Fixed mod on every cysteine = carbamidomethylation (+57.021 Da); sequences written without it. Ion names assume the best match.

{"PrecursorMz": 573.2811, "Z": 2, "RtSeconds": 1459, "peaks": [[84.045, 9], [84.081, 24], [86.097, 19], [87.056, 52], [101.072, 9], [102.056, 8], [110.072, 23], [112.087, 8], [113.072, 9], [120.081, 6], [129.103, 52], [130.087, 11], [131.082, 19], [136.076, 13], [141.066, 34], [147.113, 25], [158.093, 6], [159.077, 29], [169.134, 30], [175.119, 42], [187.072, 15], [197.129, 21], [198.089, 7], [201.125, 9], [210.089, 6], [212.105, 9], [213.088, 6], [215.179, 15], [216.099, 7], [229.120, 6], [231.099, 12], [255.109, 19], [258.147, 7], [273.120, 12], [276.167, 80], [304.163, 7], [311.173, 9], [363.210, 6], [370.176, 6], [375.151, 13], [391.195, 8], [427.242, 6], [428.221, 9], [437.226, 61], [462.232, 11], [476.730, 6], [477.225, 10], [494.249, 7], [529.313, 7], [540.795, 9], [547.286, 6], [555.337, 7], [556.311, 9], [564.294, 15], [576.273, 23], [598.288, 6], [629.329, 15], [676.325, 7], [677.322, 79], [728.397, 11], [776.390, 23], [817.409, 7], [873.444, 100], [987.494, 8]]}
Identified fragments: 175.119: y1; 276.167: y2; 391.195: y3; 462.232: y4; 576.273: y5; 677.322: y6; 776.390: y7; 873.444: y8; 437.226: y8(2+); 987.494: y9; 494.249: y9(2+); 159.077: b2; 273.120: b3; 370.176: b4; 158.093: y1-NH3; 428.221: y8-H2O(2+); 141.066: b2-H2O; 255.109: b3-H2O; 131.082: a2; 169.134: internal-PV-CO; 187.072: internal-AD; 197.129: internal-PV; 198.089: internal-TN-H2O; 201.125: internal-VT; 212.105: internal-NP; 216.099: internal-TN; 311.173: internal-NPV; 598.288: internal-PVTNAD; 87.056: Imm-N; 112.087: Imm-R-NH3
Likeliest peptide: GTNPVTNADTR
Certainty: 0.99
Alternatives: none
Chemical formula: C45H76N16O19
Calculated monoisotopic mass: 1144.5473 Da
Share of listed intensity explained: 65%
Species: Ectocarpus siliculosus
Precursor neutral mass: 1144.548 Da
Order not fixed by the main ion series: G1-T2

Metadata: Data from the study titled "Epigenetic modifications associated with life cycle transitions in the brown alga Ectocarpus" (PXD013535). Species: Ectocarpus siliculosus. Digestion protease: trypsin. Spectra were recorded on Q Exactive HF-X using HCD fragmentation.